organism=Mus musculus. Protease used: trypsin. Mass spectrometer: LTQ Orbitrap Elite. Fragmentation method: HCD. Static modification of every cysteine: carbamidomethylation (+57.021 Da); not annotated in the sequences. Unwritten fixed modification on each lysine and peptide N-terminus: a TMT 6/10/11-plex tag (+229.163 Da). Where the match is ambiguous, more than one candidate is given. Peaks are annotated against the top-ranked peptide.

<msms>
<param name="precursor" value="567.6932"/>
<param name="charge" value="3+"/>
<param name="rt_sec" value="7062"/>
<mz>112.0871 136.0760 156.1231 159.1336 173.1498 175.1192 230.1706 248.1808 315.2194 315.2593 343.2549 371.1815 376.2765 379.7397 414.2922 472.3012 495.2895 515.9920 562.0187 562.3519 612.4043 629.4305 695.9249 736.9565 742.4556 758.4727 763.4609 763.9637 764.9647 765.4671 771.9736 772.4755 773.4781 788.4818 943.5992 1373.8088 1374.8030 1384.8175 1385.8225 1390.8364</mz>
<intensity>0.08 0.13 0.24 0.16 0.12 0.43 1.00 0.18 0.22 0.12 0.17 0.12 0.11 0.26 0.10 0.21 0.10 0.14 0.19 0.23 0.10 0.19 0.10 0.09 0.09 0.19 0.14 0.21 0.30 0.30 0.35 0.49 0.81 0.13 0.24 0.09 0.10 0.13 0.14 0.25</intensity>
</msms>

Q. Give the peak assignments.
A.
175.1192: y1 +R
629.4305: y3 +PK
315.2194: y3 2+
758.4727: y4 +E
379.7397: y4 2+
343.2549: b1 +L
414.2922: b2 +A
943.5992: b5 +KGD
472.3012: b5 2+
612.4043: y3-NH3
315.2593: a1
562.0187: parent-NH3 3+
112.0871: imm R-NH3
230.1706: intact tag
562.3519: parent-NH3 3+ isotope

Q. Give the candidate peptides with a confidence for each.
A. LAKGDEPKR
Chance of being right: 99%

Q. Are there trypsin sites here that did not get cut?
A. missed=2; after K3 and K8.

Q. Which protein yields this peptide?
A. Histone H1.0 (H1-0, P10922), residues 95 to 103; the same sequence is also encoded elsewhere (other genes: 1).

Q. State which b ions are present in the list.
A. b1, b2 and b5.